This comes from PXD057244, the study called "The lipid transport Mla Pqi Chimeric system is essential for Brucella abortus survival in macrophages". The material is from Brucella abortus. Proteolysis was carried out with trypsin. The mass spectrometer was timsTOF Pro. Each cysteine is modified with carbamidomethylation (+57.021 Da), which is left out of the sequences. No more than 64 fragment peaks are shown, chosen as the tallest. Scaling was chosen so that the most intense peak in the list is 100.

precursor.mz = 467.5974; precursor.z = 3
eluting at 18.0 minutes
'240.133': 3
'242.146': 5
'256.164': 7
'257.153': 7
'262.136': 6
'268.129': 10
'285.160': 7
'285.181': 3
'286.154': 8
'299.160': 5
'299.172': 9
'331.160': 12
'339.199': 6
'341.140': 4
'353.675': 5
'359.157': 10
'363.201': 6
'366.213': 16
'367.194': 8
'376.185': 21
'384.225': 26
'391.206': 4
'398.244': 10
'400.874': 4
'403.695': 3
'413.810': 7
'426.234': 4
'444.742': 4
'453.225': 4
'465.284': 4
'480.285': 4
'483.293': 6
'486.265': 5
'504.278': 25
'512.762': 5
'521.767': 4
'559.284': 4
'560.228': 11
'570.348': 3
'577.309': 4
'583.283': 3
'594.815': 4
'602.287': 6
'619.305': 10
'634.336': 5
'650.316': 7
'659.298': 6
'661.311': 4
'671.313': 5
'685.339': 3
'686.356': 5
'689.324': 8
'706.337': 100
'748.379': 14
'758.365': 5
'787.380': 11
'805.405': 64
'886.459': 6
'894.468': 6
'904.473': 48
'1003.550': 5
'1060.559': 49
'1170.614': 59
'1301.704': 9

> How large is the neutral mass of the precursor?
1399.770 Da, the result of (m/z minus 1.00728) times 3.

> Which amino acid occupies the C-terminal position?
Lysine, i.e. K.

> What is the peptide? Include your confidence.
#1 VLQGVVVSDKNDK (almost certain)

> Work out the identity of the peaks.
706.337 is y6 | 805.405 is y7 | 1170.614 is y11-18 | 1060.559 is y10 | 904.473 is y8 | 384.225 is int QGVV | 504.278 is y4 | 376.185 is y3 | 331.160 is int SDK | 398.244 is b4 | 359.157 is y3-17 | 619.305 is y5 | 1301.704 is y12 | 299.172 is int LQG | 256.164 is int GVV | 886.459 is y8-18 | 602.287 is y5-17 | 262.136 is y2 | 1003.550 is y9 | 353.675 is y6(2+) | 486.265 is y4-18 | 594.815 is y11(2+) | 480.285 is b5-17

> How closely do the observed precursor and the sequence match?
Referenced to the computed m/z of 467.5963, the error is +2.3 ppm.

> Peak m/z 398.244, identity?
Peak m/z 398.244 -> b4: the first 4 residues (VLQG), charge 1+.

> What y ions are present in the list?
y2, y3, y4, y5, y6, y7, y8, y9, y10, y11 and y12.